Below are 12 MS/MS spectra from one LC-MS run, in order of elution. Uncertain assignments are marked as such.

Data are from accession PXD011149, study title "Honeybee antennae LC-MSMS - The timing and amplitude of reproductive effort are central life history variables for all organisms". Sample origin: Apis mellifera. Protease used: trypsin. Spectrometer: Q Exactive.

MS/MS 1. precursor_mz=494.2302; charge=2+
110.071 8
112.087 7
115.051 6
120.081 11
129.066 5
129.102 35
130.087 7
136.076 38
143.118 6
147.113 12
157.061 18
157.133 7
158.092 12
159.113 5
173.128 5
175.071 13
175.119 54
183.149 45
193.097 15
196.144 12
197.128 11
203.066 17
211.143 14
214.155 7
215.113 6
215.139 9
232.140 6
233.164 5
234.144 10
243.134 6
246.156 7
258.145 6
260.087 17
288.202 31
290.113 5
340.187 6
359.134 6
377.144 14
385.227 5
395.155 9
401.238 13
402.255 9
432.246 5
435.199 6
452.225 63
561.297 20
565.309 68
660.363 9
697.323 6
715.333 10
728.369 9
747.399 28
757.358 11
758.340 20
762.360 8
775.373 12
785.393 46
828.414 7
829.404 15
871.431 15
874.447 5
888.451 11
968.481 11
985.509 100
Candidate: SDGFDKYR 0.85
PTMs: none
Chemical formula: C43H62N12O15
From protein: DNA sliding clamp PCNA (727275, A0A7M7G2W6)
Neutral mass: 986.446 Da
Order not fixed by the main ion series: S1-D2, F4-Y7
Fragment annotation: 112.087 [immonium R-NH3] | 120.081 [immonium F] | 136.076 [immonium Y] | 158.092 [y1-NH3] | 175.071 [a2] | 175.119 [y1] | 203.066 [b2] | 260.087 [b3] | 728.369 [y5] | 785.393 [y6]

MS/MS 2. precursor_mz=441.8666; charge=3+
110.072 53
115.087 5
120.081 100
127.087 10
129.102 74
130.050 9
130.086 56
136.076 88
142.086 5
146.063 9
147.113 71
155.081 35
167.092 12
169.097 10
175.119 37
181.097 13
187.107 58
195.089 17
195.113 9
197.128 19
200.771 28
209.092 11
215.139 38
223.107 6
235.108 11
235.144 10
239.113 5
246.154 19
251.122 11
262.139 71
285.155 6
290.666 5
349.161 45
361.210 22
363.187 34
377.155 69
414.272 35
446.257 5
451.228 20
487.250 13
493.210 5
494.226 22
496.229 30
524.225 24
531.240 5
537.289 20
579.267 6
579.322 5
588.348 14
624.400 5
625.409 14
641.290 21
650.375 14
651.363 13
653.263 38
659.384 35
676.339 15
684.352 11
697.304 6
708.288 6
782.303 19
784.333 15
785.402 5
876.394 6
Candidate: EAGHFEEYVDK 0.90
PTMs: none
Chemical formula: C59H82N14O21
From protein: Protein disulfide-isomerase (LOC551435, A0A7M7SQD3)
Neutral mass: 1322.578 Da
Order not fixed by the main ion series: E1-Y8
Fragment annotation: 110.072 [immonium H] | 120.081 [immonium F] | 129.102 [y1-H2O] | 130.086 [y1-NH3] | 136.076 [immonium Y] | 147.113 [y1] | 167.092 [internal GH-CO] | 195.089 [internal GH] | 262.139 [y2] | 361.210 [y3] | 377.155 [b4-H2O] | 524.225 [b5-H2O] | 653.263 [b6-H2O] | 782.303 [b7-H2O]

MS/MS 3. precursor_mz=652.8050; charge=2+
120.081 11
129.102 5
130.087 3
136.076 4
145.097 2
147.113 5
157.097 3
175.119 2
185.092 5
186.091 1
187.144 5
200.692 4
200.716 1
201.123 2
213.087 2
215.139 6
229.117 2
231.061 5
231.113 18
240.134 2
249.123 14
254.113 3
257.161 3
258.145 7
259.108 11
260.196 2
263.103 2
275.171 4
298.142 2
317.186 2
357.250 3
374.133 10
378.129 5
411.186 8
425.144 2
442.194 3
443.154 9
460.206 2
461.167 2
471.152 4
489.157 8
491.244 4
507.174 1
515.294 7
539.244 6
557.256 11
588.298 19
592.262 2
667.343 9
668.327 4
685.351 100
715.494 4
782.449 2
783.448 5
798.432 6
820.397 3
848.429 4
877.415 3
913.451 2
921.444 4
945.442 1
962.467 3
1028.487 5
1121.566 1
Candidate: EFDDLPPSEQK 0.99
PTMs: none
Chemical formula: C57H85N13O22
From protein: Calcium-transporting ATPase (410371, A0A7M7GXB9)
Neutral mass: 1303.595 Da
Order not fixed by the main ion series: E1-F2, S8-E9
Fragment annotation: 120.081 [immonium F] | 129.102 [y1-H2O] | 130.087 [y1-NH3] | 147.113 [y1] | 157.097 [internal PS-CO] | 185.092 [internal PS] | 201.123 [internal DL-CO] | 229.117 [internal DL] | 231.061 [internal DD] | 249.123 [a2] | 257.161 [y2-H2O] | 258.145 [y2-NH3] | 259.108 [b2-H2O] | 263.103 [internal FD] | 275.171 [y2] | 374.133 [b3-H2O] | 378.129 [internal FDD] | 411.186 [internal PPSE] | 442.194 [internal PSEQ] | 489.157 [b4-H2O] | 491.244 [y4] | 507.174 [b4] | 539.244 [internal PPSEQ] | 588.298 [y5] | 667.343 [y6-H2O] | 668.327 [y6-NH3] | 685.351 [y6] | 798.432 [y7] | 1028.487 [y9]

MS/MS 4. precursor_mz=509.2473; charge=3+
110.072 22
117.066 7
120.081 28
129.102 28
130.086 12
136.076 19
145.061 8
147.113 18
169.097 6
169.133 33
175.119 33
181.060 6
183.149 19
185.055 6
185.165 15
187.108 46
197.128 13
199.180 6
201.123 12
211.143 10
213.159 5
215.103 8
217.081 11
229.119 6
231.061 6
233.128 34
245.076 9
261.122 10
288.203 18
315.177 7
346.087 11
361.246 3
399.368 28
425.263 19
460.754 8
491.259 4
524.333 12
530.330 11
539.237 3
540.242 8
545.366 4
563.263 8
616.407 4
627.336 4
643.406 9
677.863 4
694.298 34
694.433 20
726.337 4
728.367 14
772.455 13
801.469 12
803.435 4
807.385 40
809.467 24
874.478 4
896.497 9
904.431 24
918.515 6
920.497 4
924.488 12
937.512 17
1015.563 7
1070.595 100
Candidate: GSDDDVQDGLVHIR 0.99
PTMs: none
Chemical formula: C62H100N20O25
From protein: Eukaryotic translation initiation factor eIF1 (LOC102654691, A0A7M7GT15)
Neutral mass: 1524.720 Da
Order not fixed by the main ion series: G1-S2, D3-V6, G9-L10
Fragment annotation: 110.072 [immonium H] | 117.066 [a2] | 145.061 [b2] | 175.119 [y1] | 288.203 [y2] | 346.087 [internal DDD] | 425.263 [y3] | 460.754 [y8-NH3^2] | 524.333 [y4] | 694.433 [y6] | 726.337 [y13-NH3^2] | 809.467 [y7] | 920.497 [y8-NH3] | 937.512 [y8]

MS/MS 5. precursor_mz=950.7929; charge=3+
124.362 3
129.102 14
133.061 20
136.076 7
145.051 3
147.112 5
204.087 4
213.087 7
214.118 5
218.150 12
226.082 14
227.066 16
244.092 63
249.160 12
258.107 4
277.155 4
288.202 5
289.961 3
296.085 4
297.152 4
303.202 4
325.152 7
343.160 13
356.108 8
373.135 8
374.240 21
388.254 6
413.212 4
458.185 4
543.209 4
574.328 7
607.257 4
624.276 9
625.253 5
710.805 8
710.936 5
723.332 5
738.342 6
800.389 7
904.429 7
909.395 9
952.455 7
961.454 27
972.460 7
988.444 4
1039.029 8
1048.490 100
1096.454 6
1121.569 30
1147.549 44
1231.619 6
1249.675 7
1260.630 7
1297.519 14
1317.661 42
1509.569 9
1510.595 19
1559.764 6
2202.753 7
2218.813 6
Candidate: DQETSNVDNEVIQEKPSKEEYAVAK 0.90
PTMs: none
Chemical formula: C120H192N32O48
From protein: Translocation protein SEC62 (410916, A0A7M7GX04)
Neutral mass: 2849.357 Da
Order not fixed by the main ion series: D1-Q2, T4-V7, D8-E14, K15-Y21, A22-V23
Fragment annotation: 129.102 [y1-H2O] | 136.076 [immonium Y] | 147.112 [y1] | 218.150 [y2] | 226.082 [b2-H2O] | 227.066 [b2-NH3] | 244.092 [b2] | 325.152 [internal NEV-H2O] | 343.160 [internal NEV] | 356.108 [b3-NH3] | 373.135 [b3] | 388.254 [y4] | 458.185 [internal VDNE] | 543.209 [b5-H2O] | 1039.029 [y18^2] | 1249.675 [y11]

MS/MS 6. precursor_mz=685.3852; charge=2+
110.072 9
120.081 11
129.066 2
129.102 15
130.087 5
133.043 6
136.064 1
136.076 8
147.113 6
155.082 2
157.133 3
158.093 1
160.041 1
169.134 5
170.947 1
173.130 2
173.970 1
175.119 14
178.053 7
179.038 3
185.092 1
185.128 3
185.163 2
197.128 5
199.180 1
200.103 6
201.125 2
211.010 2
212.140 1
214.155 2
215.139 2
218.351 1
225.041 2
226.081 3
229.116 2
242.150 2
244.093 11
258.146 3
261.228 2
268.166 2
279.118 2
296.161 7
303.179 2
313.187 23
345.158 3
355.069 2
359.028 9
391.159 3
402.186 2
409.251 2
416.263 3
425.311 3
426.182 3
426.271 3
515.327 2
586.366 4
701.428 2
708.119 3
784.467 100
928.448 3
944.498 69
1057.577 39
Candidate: LAQLC[Carbamidomethyl]PTAVLQR 0.99
PTMs: carbamidomethylation on C5
Chemical formula: C59H104N18O17S
Neutral mass: 1368.756 Da
Order not fixed by the main ion series: L1-A2, P6-T7
Fragment annotation: 133.043 [immonium C(cam)] | 157.133 [a2] | 158.093 [y1-NH3] | 175.119 [y1] | 185.128 [b2] | 200.103 [internal AQ] | 214.155 [internal QL-CO] | 242.150 [internal QL] | 296.161 [b3-NH3] | 303.179 [y2] | 313.187 [b3] | 416.263 [y3] | 426.271 [b4] | 515.327 [y4] | 586.366 [y5] | 784.467 [y7] | 944.498 [y8] | 1057.577 [y9]

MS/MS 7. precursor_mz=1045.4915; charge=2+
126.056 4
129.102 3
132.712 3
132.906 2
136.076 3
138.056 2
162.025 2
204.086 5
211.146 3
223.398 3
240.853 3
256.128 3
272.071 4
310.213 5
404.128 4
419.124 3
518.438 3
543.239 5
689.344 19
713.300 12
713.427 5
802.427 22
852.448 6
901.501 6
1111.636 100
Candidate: MSNEC[Carbamidomethyl]EEVPLVIGNEEIK 0.60
Neutral mass: 2088.968 Da
Fragment annotation: 129.102 [y1-H2O] | 310.213 [internal VPL] | 419.124 [internal EC[Carbamidomethyl]E] | 689.344 [y6] | 802.427 [y7] | 901.501 [y8] | 1111.636 [y10]

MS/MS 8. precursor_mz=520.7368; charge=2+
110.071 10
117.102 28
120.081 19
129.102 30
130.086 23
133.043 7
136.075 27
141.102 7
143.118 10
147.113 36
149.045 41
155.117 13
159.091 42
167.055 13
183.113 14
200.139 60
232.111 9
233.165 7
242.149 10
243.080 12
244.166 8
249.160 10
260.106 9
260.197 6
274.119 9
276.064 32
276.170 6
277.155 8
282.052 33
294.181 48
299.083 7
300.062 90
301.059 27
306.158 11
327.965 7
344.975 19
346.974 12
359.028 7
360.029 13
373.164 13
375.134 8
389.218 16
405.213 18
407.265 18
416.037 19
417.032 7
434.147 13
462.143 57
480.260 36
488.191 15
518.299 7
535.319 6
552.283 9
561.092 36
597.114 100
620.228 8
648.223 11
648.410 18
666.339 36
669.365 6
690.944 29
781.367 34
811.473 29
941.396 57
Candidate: VC[Carbamidomethyl]DWWFK 0.99
PTMs: carbamidomethylation on C2
Chemical formula: C51H65N11O11S
From protein: Uncharacterized protein LOC727129 (727129, A0A7M7FZE9)
Neutral mass: 1039.459 Da
Order not fixed by the main ion series: none
Fragment annotation: 120.081 [immonium F] | 129.102 [y1-H2O] | 130.086 [y1-NH3] | 133.043 [immonium C(cam)] | 147.113 [y1] | 159.091 [immonium W] | 232.111 [a2] | 260.106 [b2] | 276.170 [y2-H2O] | 277.155 [y2-NH3] | 294.181 [y2] | 375.134 [b3] | 462.143 [internal C[Carbamidomethyl]DW] | 480.260 [y3] | 488.191 [internal DWW] | 648.223 [internal C[Carbamidomethyl]DWW] | 666.339 [y4] | 781.367 [y5] | 941.396 [y6]

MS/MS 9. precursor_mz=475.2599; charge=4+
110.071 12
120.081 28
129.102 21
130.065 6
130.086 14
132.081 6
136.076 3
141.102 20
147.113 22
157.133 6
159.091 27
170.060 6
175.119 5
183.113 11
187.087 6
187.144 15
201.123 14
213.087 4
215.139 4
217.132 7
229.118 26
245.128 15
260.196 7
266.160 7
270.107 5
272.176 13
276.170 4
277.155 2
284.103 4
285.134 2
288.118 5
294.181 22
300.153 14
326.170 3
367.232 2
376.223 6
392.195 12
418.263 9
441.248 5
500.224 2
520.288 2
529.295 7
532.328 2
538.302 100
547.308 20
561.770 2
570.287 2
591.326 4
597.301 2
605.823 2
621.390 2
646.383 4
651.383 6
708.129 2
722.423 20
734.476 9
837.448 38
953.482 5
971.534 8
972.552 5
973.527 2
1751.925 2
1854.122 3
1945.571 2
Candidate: LWNTFHKPDLVESAIK 0.90
PTMs: none
Chemical formula: C89H136N22O24
From protein: Aldose reductase (551968, A0A7M7RB96)
Neutral mass: 1897.010 Da
Order not fixed by the main ion series: L1-K7, P8-D9, S13-A14
Fragment annotation: 110.071 [immonium H] | 120.081 [immonium F] | 129.102 [y1-H2O] | 130.086 [y1-NH3] | 147.113 [y1] | 159.091 [immonium W] | 201.123 [y4-NH3^2] | 260.196 [y2] | 270.107 [internal ESA-H2O] | 272.176 [a2] | 288.118 [internal ESA] | 326.170 [internal PDL] | 418.263 [y4] | 500.224 [internal NTFH] | 529.295 [y5-H2O] | 547.308 [y5] | 561.770 [b9-NH3^2] | 570.287 [b9^2] | 646.383 [y6] | 971.534 [y9] | 1751.925 [b15]

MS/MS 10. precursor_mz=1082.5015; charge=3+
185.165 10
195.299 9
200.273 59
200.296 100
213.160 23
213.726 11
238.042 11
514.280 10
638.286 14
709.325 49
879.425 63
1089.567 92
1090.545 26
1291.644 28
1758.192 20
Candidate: LVISDVSDSDTGDYSC[Carbamidomethyl]QISNPLGLATTTC[Carbamidomethyl]R 0.60
Neutral mass: 3244.483 Da
Fragment annotation: 185.165 [a2] | 213.160 [b2] | 638.286 [y5] | 709.325 [y6] | 879.425 [y8] | 1089.567 [y10]

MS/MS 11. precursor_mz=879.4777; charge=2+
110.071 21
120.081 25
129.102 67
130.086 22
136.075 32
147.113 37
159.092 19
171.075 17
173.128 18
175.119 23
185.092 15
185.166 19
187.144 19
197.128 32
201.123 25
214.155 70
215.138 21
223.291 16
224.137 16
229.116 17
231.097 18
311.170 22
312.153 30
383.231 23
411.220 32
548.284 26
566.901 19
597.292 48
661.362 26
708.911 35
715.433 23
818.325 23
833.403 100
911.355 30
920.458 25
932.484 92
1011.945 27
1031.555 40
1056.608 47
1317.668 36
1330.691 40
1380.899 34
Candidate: QISVADIVVGDIC[Carbamidomethyl]QIK 0.90
PTMs: carbamidomethylation on C13
Chemical formula: C76H132N20O25S
From protein: Calcium-transporting ATPase (LOC551261, A0A7M7MM31)
Neutral mass: 1756.941 Da
Order not fixed by the main ion series: Q1-V4, A5-I7, G10-D11, C13-I15
Fragment annotation: 129.102 [y1-H2O] | 130.086 [y1-NH3] | 147.113 [y1] | 173.128 [internal IS-CO] | 201.123 [internal IS] | 214.155 [a2] | 224.137 [b2-H2O] | 229.116 [internal DI] | 311.170 [b3-H2O] | 312.153 [b3-NH3] | 411.220 [b4-NH3] | 548.284 [y4] | 597.292 [b6-NH3] | 661.362 [y5] | 833.403 [y7] | 932.484 [y8] | 1031.555 [y9] | 1330.691 [y12]

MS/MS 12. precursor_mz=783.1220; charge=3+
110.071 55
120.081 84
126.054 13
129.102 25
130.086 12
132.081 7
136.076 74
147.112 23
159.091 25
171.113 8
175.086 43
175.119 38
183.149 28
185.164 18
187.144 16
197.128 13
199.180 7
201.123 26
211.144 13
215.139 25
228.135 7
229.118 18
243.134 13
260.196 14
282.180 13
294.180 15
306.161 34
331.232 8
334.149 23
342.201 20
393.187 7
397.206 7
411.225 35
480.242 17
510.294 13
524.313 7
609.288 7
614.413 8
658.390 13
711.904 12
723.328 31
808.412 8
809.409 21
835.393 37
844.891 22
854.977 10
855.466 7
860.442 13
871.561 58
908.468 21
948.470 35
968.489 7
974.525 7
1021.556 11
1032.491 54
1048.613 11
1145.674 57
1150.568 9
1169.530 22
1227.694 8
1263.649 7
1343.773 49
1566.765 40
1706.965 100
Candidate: IDIVSLPPGIDENIGSLGLIALK 0.90
PTMs: none
Chemical formula: C107H183N25O33
From protein: Thyrotropin-releasing hormone-degrading ectoenzyme isoform X1 (LOC724612, A0A7M7MKQ6)
Neutral mass: 2346.344 Da
Order not fixed by the main ion series: I1-D2, V4-L6, P7-I14, G15-I20
Fragment annotation: 129.102 [y1-H2O] | 130.086 [y1-NH3] | 147.112 [y1] | 201.123 [a2] | 229.118 [b2] | 260.196 [y2] | 331.232 [y3] | 342.201 [b3] | 480.242 [internal PPGID] | 510.294 [b5-H2O] | 609.288 [internal PPGIDE] | 871.561 [y9] | 1706.965 [y17]